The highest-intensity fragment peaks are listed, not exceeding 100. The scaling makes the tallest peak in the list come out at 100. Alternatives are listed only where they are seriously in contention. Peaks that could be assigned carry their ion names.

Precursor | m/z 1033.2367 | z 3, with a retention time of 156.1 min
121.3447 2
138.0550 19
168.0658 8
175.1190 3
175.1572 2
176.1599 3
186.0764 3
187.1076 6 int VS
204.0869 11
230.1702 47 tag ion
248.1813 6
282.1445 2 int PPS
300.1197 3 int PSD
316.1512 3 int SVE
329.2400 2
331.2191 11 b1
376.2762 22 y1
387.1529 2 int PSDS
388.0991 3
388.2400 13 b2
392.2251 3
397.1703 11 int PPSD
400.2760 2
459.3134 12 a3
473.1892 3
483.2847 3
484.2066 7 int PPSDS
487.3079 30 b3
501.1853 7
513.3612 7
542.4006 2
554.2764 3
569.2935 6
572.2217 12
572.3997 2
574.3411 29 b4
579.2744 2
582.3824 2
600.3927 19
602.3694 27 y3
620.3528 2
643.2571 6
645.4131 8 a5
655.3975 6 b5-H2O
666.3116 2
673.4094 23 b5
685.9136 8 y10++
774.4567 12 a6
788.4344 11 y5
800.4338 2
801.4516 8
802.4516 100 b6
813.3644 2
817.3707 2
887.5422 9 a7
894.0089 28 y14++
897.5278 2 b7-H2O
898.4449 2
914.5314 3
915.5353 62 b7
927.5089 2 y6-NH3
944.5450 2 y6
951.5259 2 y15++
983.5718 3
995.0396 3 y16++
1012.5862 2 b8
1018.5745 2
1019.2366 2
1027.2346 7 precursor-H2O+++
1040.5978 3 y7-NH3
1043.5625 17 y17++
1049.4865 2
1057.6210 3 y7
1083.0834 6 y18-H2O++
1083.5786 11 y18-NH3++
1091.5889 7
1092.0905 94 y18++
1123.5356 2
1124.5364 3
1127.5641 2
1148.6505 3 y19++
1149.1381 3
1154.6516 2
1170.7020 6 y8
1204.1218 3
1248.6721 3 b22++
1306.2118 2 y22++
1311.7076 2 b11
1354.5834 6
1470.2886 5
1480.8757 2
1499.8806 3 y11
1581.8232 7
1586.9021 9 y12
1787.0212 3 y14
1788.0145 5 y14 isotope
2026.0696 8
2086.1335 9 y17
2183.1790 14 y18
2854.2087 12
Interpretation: [+229.1629]-TGVSVEIPPSDSISETVILRGEPEK[+229.1629] (secure, 99%)
Share of listed intensity explained: 75% | From protein: Vigilin (HDLBP, Q00341) | Residues the ladder does not order: S12-I13, T16-V17, G21-E22, P23-E24

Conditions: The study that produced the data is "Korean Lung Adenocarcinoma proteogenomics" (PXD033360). Sample: Homo sapiens. Digestion of the proteins employed trypsin. The instrument in this experiment was Q Exactive; ions were fragmented by HCD.